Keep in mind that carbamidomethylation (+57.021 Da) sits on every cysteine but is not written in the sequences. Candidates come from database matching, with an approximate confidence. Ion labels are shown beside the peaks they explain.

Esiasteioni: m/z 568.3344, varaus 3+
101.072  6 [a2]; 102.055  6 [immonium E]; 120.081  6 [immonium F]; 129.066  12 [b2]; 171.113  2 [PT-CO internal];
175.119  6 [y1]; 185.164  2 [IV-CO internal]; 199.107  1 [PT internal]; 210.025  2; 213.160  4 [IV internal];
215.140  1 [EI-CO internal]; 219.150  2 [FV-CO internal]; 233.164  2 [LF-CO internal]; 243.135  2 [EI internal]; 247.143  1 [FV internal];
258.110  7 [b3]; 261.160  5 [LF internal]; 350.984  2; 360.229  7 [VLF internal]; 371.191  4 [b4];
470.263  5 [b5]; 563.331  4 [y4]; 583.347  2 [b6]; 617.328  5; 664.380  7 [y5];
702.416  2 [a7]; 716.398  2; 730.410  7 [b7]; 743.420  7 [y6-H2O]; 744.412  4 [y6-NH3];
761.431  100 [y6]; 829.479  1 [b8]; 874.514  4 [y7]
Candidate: GAEIVLFVIPTQFLR
Confidence: 99%
Modifications: none; Mass error: -0.2 ppm; Backbone bonds with an ion: 11 of 14; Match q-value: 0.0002; Source protein: Glycerol-3-phosphate dehydrogenase [NAD(+)], glycosomal (GPD, P90593); Species: Trypanosoma brucei; Neutral mass: 1701.981 Da; Order taken from the database: G1-A2, Q12-L14

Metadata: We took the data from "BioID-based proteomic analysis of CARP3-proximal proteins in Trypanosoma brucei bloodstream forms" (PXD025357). Taxon: Trypanosoma brucei. Recorded for this sample: material: cells; time: bloodstream form. Digest: trypsin. For these measurements the instrument was Q Exactive. The peak lists were processed by MaxQuant, which moves fragments of known charge to their 1+ m/z.